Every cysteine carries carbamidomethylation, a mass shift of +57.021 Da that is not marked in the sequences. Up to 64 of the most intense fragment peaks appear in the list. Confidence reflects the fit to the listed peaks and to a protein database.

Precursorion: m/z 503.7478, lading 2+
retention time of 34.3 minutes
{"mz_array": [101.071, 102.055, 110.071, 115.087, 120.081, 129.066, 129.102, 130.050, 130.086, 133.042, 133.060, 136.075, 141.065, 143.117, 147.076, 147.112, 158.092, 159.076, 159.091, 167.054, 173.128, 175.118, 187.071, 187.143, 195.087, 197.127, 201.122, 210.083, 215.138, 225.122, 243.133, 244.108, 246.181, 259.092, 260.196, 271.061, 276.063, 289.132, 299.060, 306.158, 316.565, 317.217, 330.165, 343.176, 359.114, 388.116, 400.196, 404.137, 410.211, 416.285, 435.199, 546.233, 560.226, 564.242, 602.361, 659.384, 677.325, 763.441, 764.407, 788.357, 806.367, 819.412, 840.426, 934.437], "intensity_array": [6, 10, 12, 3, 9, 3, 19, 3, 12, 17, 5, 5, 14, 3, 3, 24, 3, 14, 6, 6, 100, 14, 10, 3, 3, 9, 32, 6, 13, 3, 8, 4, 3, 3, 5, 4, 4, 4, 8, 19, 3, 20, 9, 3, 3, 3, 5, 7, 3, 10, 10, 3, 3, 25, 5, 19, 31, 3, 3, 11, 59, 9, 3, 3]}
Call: SLEIEEMR (prob. 99%)
Error: +0.9 ppm
Share of listed intensity explained: 52%
Bonds covered: 6 of 7
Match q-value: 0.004
Specificity: one end was not made by the enzyme
Order not shown by the fragments: S1-L2
Fragment ions:
mz,ion
175.118,y1 +R
306.158,y2 +M
435.199,y3 +E
564.242,y4 +E
677.325,y5 +I
806.367,y6 +E
201.122,b2 +SL
330.165,b3 +E
158.092,y1-NH3
289.132,y2-NH3
546.233,y4-H2O
788.357,y6-H2O
173.128,a2
215.138,internal-LE-CO
225.122,internal-LE-H2O
243.133,internal-LE
259.092,internal-EE
102.055,Imm-E

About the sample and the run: This sample is of Actinia fragacea origin. Recorded for this sample: extract: SDT buffer protein extract, trypsin digest. Proteolysis: trypsin. Tandem mass spectra were obtained on Q Exactive HF.